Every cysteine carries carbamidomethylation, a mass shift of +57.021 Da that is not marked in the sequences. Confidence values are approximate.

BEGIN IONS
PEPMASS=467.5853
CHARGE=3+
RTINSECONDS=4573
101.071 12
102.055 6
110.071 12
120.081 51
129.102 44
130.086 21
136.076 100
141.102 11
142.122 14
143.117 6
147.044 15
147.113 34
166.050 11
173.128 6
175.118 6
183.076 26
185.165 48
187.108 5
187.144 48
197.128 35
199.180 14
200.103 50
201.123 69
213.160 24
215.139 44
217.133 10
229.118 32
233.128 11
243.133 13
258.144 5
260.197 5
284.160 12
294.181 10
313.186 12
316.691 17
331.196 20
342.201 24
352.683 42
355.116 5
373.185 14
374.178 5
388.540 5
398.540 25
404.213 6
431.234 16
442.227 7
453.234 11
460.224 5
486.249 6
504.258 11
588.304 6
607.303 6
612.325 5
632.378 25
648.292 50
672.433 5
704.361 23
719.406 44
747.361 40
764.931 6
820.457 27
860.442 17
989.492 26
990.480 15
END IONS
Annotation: 147.11 (y1 +K) | 294.18 (y2 +F) | 431.23 (y3 +H) | 648.29 (y5 +GC) | 747.36 (y6 +V) | 374.18 (y6 2+) | 860.44 (y7 +I) | 989.49 (y8 +E) | 200.10 (b2 +AQ) | 313.19 (b3 +L) | 129.10 (y1-H2O) | 130.09 (y1-NH3) | 183.08 (b2-NH3) | 342.20 (internal LVE) | 355.12 (internal GCH) | 101.07 (imm(Q)) | 102.06 (imm(E)) | 110.07 (imm(H)) | 120.08 (imm(F))
What it could be:
* AQLVEIVGCHFK 90%
Theoretical neutral mass: 1399.7282 Da; Error: +4.2 ppm; Bond coverage: 9 of 11; Stretches of unproven order: A1-Q2, G8-C9

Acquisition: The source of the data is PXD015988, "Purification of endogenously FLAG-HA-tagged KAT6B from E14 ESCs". This sample is of Mus musculus origin. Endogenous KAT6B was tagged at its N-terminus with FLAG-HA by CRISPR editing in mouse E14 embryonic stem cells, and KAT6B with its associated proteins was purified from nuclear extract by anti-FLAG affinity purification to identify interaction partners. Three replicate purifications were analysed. Conditions of this sample: strain: E14 embryonic stem cells; material: nuclear extract; genotype: endogenous N-terminal FLAG-HA-tagged Kat6b; treatment: FLAG affinity purification, bait KAT6B; extract: anti-FLAG pull-down eluate, in-gel trypsin digest. Cleaved with trypsin. Instrument: Orbitrap Fusion Lumos (fragmentation by HCD).